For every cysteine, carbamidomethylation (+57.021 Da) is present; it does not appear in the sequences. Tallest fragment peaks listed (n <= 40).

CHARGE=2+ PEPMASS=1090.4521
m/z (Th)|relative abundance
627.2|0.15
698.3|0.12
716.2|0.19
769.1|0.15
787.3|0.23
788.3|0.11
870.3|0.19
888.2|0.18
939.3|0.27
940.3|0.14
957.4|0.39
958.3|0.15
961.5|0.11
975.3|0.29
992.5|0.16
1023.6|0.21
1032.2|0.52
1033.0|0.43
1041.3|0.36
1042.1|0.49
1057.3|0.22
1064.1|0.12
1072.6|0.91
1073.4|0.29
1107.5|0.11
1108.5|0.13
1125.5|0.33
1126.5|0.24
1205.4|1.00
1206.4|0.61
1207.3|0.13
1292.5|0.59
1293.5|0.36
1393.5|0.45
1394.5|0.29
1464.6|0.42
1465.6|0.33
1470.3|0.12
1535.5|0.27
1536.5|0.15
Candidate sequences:
* EEEEGAAATSPPAEEAAS[Phospho]PEK (0.90)
Mods: phosphorylation on S18
Elemental formula: C86H135N22O42P
Monoisotopic mass: 2178.8842 Da
Error: +2.5 ppm
Intensity explained: 63%
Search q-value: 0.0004
Organism: Mus musculus
Fragment ions: y_8 = 940.3; y_10 +PA = 1108.5; y_11 +P = 1205.4; y_12 +S = 1292.5; y_13 +T = 1393.5; y_14 +A = 1464.6; y_15 +A = 1535.5; y_19(2+) = 961.5; b_7 = 716.2; b_8 +A = 787.3; b_9 +T = 888.2; b_10 +S = 975.3; y_11-H3PO4 = 1107.5; b_6-H2O = 627.2; b_7-H2O = 698.3; b_8-H2O = 769.1; b_9-H2O = 870.3; b_10-H2O = 957.4; precursor-H3PO4(2+) = 1041.3; b_8 iso1 = 788.3; b_10-H2O iso1 = 958.3; y_11 iso1 = 1206.4; y_12 iso1 = 1293.5; y_13 iso1 = 1394.5; y_14 iso1 = 1465.6; y_15 iso1 = 1536.5

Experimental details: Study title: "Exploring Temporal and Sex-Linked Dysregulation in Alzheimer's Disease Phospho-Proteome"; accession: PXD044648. Biological source: Mus musculus. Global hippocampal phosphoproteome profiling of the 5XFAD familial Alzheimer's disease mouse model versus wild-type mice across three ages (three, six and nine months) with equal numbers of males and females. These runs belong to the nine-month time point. Experimental condition: material: hippocampus; time: 9 months of age; extract: TiO2-enriched phosphopeptides. The proteins were cleaved with trypsin. Note that the data were acquired on LTQ Orbitrap Elite with CID fragmentation. Fragment masses are of low resolution, good to about 0.5 m/z.